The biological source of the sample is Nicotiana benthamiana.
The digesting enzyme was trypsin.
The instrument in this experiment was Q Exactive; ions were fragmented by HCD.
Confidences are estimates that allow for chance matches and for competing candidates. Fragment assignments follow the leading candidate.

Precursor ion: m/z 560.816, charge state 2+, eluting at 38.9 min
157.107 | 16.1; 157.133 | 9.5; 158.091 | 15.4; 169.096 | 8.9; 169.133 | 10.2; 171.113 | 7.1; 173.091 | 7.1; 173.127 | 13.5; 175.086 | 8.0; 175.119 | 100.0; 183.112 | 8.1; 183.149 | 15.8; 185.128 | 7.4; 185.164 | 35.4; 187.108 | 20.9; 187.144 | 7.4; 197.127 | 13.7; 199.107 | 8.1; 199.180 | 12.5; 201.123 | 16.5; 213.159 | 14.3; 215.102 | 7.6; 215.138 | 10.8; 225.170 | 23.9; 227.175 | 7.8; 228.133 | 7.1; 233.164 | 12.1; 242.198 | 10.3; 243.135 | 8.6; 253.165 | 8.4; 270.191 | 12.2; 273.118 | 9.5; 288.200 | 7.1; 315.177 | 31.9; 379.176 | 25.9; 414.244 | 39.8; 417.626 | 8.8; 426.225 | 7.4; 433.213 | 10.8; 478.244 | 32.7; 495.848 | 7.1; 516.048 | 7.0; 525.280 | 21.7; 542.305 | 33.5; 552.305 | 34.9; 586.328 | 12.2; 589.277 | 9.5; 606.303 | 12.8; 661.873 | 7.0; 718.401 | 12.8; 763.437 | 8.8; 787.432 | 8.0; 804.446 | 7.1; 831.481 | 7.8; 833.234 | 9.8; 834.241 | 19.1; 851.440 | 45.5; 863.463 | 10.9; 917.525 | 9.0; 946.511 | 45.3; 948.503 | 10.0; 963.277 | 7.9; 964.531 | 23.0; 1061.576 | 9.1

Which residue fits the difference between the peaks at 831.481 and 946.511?
The peaks are 115.030 apart, matching aspartate (D) with residue mass 115.027.

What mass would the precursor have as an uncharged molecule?
The expression (m/z − 1.00728) × 2 evaluates to 1119.617 Da.

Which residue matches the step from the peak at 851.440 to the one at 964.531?
Delta = 113.091; match: leucine or isoleucine (L/I) (residue mass 113.084).

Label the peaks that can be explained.
y(1) +R	175.119
y(7)	851.440
y(7)++	426.225
y(8) +I	964.531
b(2) +RI	270.191
b(6)	718.401
b(7) +I	831.481
b(8) +D	946.511
y(1)-H2O	157.107
y(1)-NH3	158.091
y(2)-NH3	273.118
b(2)-NH3	253.165
a(2)	242.198
parent-NH3++	552.305

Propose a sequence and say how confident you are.
RIPFGFIDR, high